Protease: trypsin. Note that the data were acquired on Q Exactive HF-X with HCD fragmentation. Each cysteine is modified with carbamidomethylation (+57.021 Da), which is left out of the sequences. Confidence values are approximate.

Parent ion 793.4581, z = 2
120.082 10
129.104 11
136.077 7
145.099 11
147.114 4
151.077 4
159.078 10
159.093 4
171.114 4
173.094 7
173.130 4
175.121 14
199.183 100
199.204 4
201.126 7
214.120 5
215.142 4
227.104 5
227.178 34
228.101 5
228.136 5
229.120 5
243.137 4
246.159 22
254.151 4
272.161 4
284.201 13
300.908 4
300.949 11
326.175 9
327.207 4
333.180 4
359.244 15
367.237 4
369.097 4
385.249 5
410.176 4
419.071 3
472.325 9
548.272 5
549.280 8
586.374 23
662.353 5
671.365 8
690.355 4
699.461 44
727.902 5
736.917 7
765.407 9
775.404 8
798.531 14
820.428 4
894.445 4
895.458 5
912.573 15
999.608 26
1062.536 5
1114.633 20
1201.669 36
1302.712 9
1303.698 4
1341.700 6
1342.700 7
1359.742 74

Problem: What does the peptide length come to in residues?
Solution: The peptide is 15 residues long.

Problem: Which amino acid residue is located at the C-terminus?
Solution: Arginine (R)

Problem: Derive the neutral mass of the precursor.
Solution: Mass (neutral) 1584.902 Da, computed as (m/z − 1.00728) × 2.

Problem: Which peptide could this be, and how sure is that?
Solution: LIGTSDSNVLNLIAR, 0.99

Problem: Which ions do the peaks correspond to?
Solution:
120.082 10 n/a
129.104 11 n/a
136.077 7 n/a
145.099 11 n/a
147.114 4 n/a
151.077 4 n/a
159.078 10 internal-GT
159.093 4 n/a
171.114 4 internal-IG
173.094 7 n/a
173.130 4 n/a
175.121 14 y1
199.183 100 a2
199.204 4 n/a
201.126 7 n/a
214.120 5 internal-NV
215.142 4 n/a
227.104 5 n/a
227.178 34 b2
228.101 5 n/a
228.136 5 internal-LN
229.120 5 n/a
243.137 4 n/a
246.159 22 y2
254.151 4 n/a
272.161 4 n/a
284.201 13 b3
300.908 4 n/a
300.949 11 n/a
326.175 9 n/a
327.207 4 internal-NVL
333.180 4 n/a
359.244 15 y3
367.237 4 b4-H2O
369.097 4 n/a
385.249 5 b4
410.176 4 n/a
419.071 3 n/a
472.325 9 y4
548.272 5 n/a
549.280 8 n/a
586.374 23 y5
662.353 5 n/a
671.365 8 y13-H2O²⁺
690.355 4 n/a
699.461 44 y6
727.902 5 n/a
736.917 7 y14²⁺
765.407 9 n/a
775.404 8 n/a
798.531 14 y7
820.428 4 n/a
894.445 4 n/a
895.458 5 n/a
912.573 15 y8
999.608 26 y9
1062.536 5 n/a
1114.633 20 y10
1201.669 36 y11
1302.712 9 y12
1303.698 4 n/a
1341.700 6 n/a
1342.700 7 n/a
1359.742 74 y13

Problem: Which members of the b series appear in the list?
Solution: b2, b3 and b4.

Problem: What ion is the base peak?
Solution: m/z 199.183 is a2: the first 2 residues (LI), charge 1+, minus CO.

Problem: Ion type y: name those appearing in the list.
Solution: y1, y2, y3, y4, y5, y6, y7, y8, y9, y10, y11, y12, y13 and y14.